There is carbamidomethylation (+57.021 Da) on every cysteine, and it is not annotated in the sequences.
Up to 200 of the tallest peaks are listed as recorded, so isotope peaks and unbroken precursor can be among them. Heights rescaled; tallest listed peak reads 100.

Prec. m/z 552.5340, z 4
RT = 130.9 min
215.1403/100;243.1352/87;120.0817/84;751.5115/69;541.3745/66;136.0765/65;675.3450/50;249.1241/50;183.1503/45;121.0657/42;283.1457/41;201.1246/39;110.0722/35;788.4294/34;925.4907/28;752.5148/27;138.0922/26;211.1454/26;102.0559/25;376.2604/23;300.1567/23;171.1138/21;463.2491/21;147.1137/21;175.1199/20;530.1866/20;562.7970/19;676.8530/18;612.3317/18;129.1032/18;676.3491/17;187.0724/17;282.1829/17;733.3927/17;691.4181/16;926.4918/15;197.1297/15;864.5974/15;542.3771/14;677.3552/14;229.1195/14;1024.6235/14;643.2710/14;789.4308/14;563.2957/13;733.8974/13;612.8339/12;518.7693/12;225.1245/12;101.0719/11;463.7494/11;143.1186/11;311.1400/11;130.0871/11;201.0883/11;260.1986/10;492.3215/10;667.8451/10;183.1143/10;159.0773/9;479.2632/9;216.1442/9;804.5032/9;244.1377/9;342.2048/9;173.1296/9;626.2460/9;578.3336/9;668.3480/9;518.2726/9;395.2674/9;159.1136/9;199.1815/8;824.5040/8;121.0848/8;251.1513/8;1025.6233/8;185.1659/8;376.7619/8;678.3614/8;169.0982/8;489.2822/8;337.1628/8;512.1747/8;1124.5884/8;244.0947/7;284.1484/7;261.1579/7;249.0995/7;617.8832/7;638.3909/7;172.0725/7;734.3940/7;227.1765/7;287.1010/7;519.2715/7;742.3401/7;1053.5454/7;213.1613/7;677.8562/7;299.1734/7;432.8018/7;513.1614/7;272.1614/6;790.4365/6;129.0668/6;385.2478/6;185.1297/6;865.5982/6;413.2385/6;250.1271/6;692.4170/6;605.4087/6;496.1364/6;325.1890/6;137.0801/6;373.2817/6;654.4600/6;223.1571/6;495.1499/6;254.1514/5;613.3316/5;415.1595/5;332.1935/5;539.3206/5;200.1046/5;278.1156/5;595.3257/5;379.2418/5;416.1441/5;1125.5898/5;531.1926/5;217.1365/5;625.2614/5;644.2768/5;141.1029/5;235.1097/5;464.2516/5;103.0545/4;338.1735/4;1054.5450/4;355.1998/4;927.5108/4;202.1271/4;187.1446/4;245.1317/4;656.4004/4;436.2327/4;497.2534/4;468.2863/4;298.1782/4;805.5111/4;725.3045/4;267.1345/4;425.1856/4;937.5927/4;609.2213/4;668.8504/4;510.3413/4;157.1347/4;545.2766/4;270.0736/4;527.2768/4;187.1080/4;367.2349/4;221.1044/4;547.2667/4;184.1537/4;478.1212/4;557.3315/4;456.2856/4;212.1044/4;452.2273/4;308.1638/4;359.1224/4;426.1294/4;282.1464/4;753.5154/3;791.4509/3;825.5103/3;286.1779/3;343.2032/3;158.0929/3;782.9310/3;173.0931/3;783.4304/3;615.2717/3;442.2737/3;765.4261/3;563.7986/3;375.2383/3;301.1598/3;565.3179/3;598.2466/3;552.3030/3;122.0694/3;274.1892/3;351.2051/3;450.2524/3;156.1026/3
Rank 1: NGDQDLVLEVAQHLGENTVR
Probability: 0.99
PTMs: none; Formula: C92H151N29O34; Calculated mass: 2206.0978 Da; Protein: ATP synthase subunit beta (ATP2, A0A1D8PKZ9); Location: 67-86; Taxon: Candida albicans; Residues whose order the peaks leave open: N1-G2, G15-E16
Assignments:
  101.0719 Imm-Q
  102.0559 Imm-E
  110.0722 Imm-H
  158.0929 y1-NH3
  172.0725 b2
  175.1199 y1
  270.0736 b3-NH3
  274.1892 y2
  282.1464 int EVA-H2O
  287.1010 b3
  299.1734 int VAQ
  300.1567 int EVA
  301.1598 int EVA iso1
  337.1628 int AQH
  338.1735 y6++
  342.2048 int VLE
  359.1224 int DQD
  375.2383 y3
  413.2385 int LEVA
  415.1595 b4
  416.1441 int GDQD
  436.2327 int VAQH
  463.2491 y8++
  463.7494 y8++ iso1
  464.2516 y8++ iso2
  489.2822 y4
  512.1747 b5-H2O
  513.1614 b5-NH3
  518.2726 y9-H2O++
  518.7693 y9-NH3++
  519.2715 y9-NH3++ iso1
  527.2768 y9++
  530.1866 b5
  531.1926 b5 iso1
  562.7970 y10++
  563.2957 y10++ iso1
  563.7986 y10++ iso2
  612.3317 y11++
  612.8339 y11++ iso1
  613.3316 y11++ iso2
  625.2614 b6-H2O
  626.2460 b6-NH3
  643.2710 b6
  644.2768 b6 iso1
  667.8451 y12-H2O++
  668.3480 y12-H2O++ iso1
  668.8504 y12-H2O++ iso2
  675.3450 y6
  676.3491 y6 iso1
  676.8530 y12++
  677.3552 y12++ iso1
  677.8562 y12++ iso2
  678.3614 y12++ iso3
  733.3927 y13++
  733.8974 y13++ iso1
  734.3940 y13++ iso2
  742.3401 b7
  782.9310 y14++
  783.4304 y14++ iso1
  788.4294 y7
  789.4308 y7 iso1
  790.4365 y7 iso2
  925.4907 y8
  926.4918 y8 iso1
  1053.5454 y9
  1054.5450 y9 iso1
  1124.5884 y10
  1125.5898 y10 iso1

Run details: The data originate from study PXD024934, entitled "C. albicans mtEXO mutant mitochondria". The sample was sourced from Candida albicans. Recorded for this sample: material: isolated mitochondria; extract: FASP trypsin digest. The peptides result from digestion with trypsin. Acquisition: HCD on LTQ Orbitrap Elite.